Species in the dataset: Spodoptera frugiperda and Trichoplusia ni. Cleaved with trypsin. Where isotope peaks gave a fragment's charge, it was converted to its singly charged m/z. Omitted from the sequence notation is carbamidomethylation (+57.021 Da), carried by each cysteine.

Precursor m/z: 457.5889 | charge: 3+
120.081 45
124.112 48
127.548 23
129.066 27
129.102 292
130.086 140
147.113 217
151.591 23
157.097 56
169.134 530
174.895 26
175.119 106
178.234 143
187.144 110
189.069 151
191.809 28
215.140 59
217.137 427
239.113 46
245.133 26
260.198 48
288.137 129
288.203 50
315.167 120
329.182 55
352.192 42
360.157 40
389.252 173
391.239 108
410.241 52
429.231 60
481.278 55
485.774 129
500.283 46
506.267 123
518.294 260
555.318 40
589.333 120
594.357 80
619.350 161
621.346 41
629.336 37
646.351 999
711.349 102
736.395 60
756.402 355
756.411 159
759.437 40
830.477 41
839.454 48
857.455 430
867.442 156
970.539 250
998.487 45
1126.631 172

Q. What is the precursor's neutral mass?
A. Multiplying (m/z − 1.00728) by 3 gives a neutral mass of 1369.745 Da.

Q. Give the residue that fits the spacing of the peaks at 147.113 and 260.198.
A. Gap 113.085: leucine or isoleucine (L/I), residue mass 113.084.

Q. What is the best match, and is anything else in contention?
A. IMGVLTHLDMIK (confidence 99%)

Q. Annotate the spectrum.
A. y7 = 857.455, a2 = 217.137, y1-18 = 129.102, y8 = 970.539, y1 = 147.113, y10 = 1126.631, y5 = 619.350, y6 = 756.411, y1-17 = 130.086, MGV internal = 288.137, y8^2 = 485.774, y4 = 506.267, y3 = 391.239, y7^2 = 429.231, y2 = 260.198, y7-18 = 839.454, LDM internal = 360.157, y11^2 = 629.336, b2 = 245.133

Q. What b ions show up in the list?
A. b2.